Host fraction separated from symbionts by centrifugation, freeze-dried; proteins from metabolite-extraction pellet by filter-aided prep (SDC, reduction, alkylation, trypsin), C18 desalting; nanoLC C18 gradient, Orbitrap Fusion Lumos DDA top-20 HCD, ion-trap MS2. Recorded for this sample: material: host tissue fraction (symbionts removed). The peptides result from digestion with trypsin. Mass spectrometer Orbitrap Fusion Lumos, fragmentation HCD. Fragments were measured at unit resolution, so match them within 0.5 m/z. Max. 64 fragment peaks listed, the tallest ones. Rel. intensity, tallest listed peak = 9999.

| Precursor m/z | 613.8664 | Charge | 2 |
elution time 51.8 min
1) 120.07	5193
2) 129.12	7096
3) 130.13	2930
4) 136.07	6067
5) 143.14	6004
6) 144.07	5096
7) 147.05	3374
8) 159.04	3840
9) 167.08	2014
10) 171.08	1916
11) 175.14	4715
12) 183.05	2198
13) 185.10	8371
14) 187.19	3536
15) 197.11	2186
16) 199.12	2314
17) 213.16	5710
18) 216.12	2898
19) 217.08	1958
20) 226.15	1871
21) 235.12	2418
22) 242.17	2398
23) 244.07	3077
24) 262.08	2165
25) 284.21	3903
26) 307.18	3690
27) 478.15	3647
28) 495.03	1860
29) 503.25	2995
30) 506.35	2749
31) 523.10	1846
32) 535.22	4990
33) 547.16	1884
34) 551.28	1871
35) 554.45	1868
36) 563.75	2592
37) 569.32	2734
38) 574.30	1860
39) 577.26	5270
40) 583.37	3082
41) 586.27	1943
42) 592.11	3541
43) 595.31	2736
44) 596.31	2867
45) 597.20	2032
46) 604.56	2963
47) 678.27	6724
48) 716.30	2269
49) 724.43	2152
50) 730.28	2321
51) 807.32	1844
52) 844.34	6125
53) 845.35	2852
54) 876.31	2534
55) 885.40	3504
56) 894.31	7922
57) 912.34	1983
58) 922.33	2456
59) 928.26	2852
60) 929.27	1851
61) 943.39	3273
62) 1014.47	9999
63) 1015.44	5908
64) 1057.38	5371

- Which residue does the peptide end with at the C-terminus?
  Arginine, written R.

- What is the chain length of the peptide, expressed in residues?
  It has 11 residues.

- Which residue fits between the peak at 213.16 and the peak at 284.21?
  The residue mass of alanine (A) is 71.04, which matches the gap of 71.05.

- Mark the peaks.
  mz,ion
175.14,y_1
503.25,y_4
730.28,y_6
844.34,y_7
943.39,y_8
1014.47,y_9
213.16,b_2
284.21,b_3
724.43,b_7
185.10,a_2
845.35,y_7 M+1
1015.44,y_9 M+1

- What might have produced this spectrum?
  IVAVNNINLTR
Posterior probability: 0.99

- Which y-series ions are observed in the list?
  y1, y4, y6, y7, y8 and y9.

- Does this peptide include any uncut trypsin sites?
  No.

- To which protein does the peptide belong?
  PDZ domain-containing protein (A0A913X4Y3), residues 98 to 108.